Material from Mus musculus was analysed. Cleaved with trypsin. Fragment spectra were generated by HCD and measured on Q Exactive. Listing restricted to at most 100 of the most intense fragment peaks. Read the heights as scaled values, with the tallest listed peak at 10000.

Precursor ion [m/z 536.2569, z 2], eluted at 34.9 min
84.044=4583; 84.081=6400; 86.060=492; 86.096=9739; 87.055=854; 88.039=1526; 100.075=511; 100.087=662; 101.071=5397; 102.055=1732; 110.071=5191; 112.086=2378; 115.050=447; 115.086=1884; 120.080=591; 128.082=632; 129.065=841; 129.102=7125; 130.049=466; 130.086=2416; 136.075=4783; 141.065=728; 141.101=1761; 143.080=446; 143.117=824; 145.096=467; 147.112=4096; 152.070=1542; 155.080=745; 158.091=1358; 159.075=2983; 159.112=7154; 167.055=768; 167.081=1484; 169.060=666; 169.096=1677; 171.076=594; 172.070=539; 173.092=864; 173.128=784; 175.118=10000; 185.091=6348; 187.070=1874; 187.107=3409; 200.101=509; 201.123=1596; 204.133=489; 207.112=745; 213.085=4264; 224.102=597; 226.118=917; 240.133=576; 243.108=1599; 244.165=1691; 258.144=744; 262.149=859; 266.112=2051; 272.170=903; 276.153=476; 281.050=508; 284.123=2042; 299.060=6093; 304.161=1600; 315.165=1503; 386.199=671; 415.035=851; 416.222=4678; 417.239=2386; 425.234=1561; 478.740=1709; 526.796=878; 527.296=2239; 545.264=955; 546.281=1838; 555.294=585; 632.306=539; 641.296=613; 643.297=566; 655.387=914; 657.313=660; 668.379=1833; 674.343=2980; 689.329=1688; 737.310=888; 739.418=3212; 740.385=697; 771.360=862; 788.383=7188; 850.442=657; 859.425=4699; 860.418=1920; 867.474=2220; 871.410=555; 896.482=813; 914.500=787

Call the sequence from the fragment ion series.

With m/z 536.2569 and charge 2+, the precursor has a neutral mass of 1070.499 Da.

From the C-terminus, the y series, with water plus one proton (19.018) as its origin:
y1 175.118: +156.100 = R
y2 304.161: +129.043 = E
y3 417.239: +113.078 = L/I
y4 546.281: +129.042 = E
y5 674.343: +128.062 = Q
y6 788.383: +114.040 = N
y7 859.425: +71.042 = A
The gap from the last y ion to the whole peptide (MH+) is 212.08, which corresponds to a gap consistent with D + P

With a proton (1.007) as the starting point, the b ladder from the N-terminus reads:
b2 213.085: +212.078 = a gap consistent with D + P
b3 284.123: +71.038 = A

Reading, N- to C-terminus: <212.078>ANQELER (unresolved stretches are given as masses). L is written for L/I.

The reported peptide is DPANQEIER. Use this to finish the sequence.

Gap 212.078 -> DP (212.080)
Its calculated mass is 1070.499 Da, and the precursor gives 1070.499.

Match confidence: 99%
Fragment annotation:
175.118	y1
86.096	imm. L/I
788.383	y6
185.091	a2
101.071	imm. Q
859.425	y7
84.044	imm. E-H2O
213.085	b2
674.343	y5
417.239	y3
112.086	imm. R-NH3
266.112	b3-H2O
284.123	b3
546.281	y4
102.055	imm. E
478.740	y8²⁺
304.161	y2
88.039	a1
158.091	y1-NH3
771.360	y6-NH3
87.055	imm. N
657.313	y5-NH3